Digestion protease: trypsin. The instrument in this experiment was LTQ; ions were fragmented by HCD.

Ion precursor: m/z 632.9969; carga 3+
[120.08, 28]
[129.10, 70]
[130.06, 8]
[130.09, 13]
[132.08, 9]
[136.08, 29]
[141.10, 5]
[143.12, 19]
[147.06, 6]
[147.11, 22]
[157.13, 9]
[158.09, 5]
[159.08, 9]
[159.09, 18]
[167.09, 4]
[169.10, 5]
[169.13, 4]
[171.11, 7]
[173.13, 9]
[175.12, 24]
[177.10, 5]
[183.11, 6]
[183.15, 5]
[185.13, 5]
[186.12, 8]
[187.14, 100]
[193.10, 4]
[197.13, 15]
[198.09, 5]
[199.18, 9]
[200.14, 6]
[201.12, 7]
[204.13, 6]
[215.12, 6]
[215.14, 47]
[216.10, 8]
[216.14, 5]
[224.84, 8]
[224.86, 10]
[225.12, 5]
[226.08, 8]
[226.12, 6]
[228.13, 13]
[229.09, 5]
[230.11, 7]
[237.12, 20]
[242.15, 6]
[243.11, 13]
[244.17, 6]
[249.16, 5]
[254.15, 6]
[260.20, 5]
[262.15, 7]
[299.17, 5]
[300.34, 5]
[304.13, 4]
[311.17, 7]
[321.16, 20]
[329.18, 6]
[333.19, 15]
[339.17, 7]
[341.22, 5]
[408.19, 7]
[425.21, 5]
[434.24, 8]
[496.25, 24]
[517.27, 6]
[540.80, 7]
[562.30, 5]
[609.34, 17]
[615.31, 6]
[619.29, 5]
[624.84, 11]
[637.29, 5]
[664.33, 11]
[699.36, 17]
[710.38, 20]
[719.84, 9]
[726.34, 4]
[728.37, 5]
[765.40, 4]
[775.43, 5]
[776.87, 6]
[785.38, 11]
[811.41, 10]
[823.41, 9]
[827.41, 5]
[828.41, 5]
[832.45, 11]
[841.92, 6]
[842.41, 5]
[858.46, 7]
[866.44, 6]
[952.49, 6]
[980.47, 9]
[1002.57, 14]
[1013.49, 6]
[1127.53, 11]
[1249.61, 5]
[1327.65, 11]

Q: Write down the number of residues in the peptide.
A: The peptide is 15 residues long.

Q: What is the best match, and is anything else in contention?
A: {"TLINQSLNWQHQLC[Propionamide]K": "90%"}

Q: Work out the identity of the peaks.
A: 129.10 (y1-H2O), 130.09 (y1-NH3), 147.11 (y1), 159.09 (immonium W), 187.14 (a2), 197.13 (b2-H2O), 215.14 (b2), 304.13 (y2-NH3), 311.17 (internal QSL-H2O), 321.16 (y2), 329.18 (internal QSL), 341.22 (internal LIN), 434.24 (y3), 562.30 (y4), 664.33 (y10^2), 699.36 (y5), 719.84 (y11-NH3^2), 728.37 (y11^2), 776.87 (y12-NH3^2), 785.38 (y12^2), 827.41 (y6), 841.92 (y13^2), 1013.49 (y7), 1127.53 (y8), 1327.65 (y10)

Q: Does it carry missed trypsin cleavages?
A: Zero.

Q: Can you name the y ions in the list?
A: y1, y2, y3, y4, y5, y6, y7, y8, y10, y11, y12 and y13.